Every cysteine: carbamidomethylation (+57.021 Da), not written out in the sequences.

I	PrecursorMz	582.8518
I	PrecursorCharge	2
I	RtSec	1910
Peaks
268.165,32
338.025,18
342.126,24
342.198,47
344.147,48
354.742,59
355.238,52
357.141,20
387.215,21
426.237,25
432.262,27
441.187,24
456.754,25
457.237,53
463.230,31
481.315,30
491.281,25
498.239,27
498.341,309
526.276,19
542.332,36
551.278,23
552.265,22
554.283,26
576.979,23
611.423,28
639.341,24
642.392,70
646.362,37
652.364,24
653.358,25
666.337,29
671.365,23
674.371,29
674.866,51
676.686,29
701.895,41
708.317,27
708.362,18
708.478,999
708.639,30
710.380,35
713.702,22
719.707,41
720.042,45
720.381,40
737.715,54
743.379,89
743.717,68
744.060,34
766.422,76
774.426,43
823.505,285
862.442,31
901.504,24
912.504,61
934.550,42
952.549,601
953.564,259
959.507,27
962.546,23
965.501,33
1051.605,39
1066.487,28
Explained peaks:
VED internal 344.147
y6++ 354.742
y4-NH3 481.315
y4 498.341
b5 554.283
y5 611.423
y6 708.478
y7 823.505
y8 952.549
Best hit: LVEDPIPLLR (0.99)
PTMs: none
Chemical formula: C54H93N13O15
Matched intensity: 53%
Cleavages seen: 5 of 9
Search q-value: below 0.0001
Protein: Radical SAM domain protein (MXAN_5172, Q1D1Z8)
Location: 458-467
Organism: Myxococcus xanthus

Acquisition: Organism: Myxococcus xanthus DK 1622. Experimental condition: strain: DK1622 background; material: cells. The proteins underwent trypsin digestion. Instrument used: Orbitrap Exploris 480. Fragmentation used: HCD.